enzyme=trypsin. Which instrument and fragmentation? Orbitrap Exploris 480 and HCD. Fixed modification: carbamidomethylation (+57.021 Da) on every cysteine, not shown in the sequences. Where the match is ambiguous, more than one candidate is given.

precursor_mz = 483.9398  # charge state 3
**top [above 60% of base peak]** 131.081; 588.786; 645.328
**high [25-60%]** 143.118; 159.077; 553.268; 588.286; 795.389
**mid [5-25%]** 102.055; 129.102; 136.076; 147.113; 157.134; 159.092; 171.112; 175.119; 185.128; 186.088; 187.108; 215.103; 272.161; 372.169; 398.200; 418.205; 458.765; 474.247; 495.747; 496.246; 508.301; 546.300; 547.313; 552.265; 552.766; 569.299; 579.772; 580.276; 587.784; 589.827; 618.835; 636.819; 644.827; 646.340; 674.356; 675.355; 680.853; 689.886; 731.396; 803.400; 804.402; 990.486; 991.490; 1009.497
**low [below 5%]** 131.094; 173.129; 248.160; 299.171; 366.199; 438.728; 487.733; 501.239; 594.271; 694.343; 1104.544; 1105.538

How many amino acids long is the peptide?
Peptide length = 13 residues.

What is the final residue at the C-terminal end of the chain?
That is arginine (R).

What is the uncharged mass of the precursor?
1448.798 Da = 3 × (m/z − 1.00728).

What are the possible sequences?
{"ASIYVLKKEEGGR": 0.99}

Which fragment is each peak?
102.055: Imm-E, 131.081: a2, 136.076: Imm-Y, 159.077: b2, 175.119: y1, 272.161: b3, 418.205: y4, 458.765: y8++, 508.301: y9++, 589.827: y10++, 689.886: y12++

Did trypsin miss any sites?
2, C-terminal to K7 and K8.

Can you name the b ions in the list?
b2 and b3.

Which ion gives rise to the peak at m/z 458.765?
Assignment for m/z 458.765: y8++, i.e. the last 8 residues (LKKEEGGR), charge 2+.

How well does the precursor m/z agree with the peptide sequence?
The error is -0.8 ppm, given a calculated m/z of 483.9402.